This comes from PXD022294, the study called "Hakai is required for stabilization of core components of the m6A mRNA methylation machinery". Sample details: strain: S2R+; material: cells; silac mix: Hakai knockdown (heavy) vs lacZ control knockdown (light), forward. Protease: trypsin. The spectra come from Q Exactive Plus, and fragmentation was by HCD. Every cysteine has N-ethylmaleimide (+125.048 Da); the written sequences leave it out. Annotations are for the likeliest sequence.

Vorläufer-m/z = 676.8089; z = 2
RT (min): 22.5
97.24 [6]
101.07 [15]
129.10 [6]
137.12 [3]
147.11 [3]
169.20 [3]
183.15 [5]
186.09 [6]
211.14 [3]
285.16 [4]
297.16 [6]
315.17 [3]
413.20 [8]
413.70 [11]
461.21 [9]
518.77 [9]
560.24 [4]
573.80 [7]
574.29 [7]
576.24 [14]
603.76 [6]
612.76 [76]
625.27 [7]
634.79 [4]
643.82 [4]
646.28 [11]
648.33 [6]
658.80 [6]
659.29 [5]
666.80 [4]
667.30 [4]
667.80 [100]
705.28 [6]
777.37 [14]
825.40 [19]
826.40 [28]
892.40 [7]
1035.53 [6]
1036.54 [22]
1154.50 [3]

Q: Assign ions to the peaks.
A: 147.11 is y1 +K; 648.33 is y5; 777.37 is y6 +E; 892.40 is y7 +D; 1154.50 is y9 +FD; 461.21 is b3 +[Acetyl]-RFD; 576.24 is b4 +D; 705.28 is b5 +E; 560.24 is b8^2+ +ERE; 603.76 is b9^2+ +S; 129.10 is y1-H2O; 667.80 is prec-H2O^2+

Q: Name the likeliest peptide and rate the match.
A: [Acetyl]-RFDDEERESK (85%)